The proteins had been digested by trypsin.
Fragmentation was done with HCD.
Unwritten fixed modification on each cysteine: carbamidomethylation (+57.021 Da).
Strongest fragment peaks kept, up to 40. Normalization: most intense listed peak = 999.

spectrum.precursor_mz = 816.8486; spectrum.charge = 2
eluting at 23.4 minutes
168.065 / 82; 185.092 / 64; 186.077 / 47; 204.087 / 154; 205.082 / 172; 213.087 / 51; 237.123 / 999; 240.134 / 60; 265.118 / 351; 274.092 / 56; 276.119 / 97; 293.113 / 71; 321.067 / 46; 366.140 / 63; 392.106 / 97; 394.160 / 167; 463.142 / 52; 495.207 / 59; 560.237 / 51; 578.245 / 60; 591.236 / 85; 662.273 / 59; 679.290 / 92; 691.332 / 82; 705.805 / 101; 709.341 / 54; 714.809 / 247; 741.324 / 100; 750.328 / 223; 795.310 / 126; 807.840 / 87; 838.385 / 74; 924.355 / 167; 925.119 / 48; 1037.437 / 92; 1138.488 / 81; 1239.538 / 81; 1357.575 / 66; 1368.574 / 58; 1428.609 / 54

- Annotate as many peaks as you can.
  - y2, 205.08
- a2, 237.12
- b2, 265.12
- y3, 276.12
- int. YE, 293.11
- int. CC, 321.07
- int. CCA, 392.11
- b3, 394.16
- int. CCAA, 463.14
- b4, 495.21
- b5-H2O, 578.25
- b11++, 679.29
- b6-H2O, 691.33
- b12-H2O++, 705.81
- b6, 709.34
- b12++, 714.81
- b13-H2O++, 741.32
- b13++, 750.33
- y7, 795.31
- precursor-H2O++, 807.84
- b7, 838.39
- y8, 924.36
- y9, 1037.44
- y10, 1138.49
- y11, 1239.54
- b11, 1357.58
- y12, 1368.57
- b12, 1428.61

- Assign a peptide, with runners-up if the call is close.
  #1 TYETTLEKCCAAAD, probability 0.99

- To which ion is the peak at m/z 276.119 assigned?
  Identity of m/z 276.119: y3 - the last 3 residues (AAD), charge 1+.

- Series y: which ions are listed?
  y2, y3, y7, y8, y9, y10, y11 and y12.

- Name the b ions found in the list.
  b2, b3, b4, b6, b7, b11, b12 and b13.